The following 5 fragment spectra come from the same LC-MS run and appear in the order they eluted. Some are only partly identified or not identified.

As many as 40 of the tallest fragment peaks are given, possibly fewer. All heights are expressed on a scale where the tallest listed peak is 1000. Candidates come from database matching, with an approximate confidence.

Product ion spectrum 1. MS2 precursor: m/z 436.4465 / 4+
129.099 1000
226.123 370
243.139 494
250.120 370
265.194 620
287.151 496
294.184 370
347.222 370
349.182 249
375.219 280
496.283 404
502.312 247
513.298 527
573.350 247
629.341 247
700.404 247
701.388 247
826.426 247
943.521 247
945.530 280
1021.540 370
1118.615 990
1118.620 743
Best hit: not identified

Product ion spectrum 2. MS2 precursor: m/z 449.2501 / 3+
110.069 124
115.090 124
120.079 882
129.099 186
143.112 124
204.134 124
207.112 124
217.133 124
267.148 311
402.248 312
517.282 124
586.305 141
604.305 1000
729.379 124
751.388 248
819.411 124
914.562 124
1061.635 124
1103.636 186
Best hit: unknown

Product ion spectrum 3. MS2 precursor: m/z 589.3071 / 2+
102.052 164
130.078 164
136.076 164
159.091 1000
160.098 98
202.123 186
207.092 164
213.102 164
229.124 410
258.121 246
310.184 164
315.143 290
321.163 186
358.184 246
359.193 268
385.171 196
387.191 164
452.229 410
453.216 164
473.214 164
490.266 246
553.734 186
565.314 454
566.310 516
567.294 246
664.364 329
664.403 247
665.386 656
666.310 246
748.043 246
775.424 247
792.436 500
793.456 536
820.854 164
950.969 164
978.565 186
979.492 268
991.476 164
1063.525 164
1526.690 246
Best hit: no reliable match

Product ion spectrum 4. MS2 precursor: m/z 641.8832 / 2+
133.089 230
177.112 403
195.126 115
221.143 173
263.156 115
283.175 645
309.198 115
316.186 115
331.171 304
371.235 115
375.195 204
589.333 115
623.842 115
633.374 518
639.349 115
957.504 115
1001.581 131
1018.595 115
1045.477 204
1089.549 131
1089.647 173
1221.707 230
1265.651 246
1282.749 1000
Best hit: unidentified

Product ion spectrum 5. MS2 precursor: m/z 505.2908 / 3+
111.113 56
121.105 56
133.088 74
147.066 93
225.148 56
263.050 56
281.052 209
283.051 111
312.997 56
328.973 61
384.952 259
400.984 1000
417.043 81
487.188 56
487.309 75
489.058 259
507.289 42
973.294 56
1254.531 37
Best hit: none found

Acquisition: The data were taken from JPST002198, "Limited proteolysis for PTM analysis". A mycobacterial DNA-binding protein with a long lysine-rich intrinsically disordered region was analysed for post-translational modifications by limited trypsin proteolysis. The native mycobacterial protein was compared with a recombinant version expressed in E. coli, which lacked the lysine methylation. Peptides were produced with trypsin as the protease. The measurements were made on TripleTOF 5600.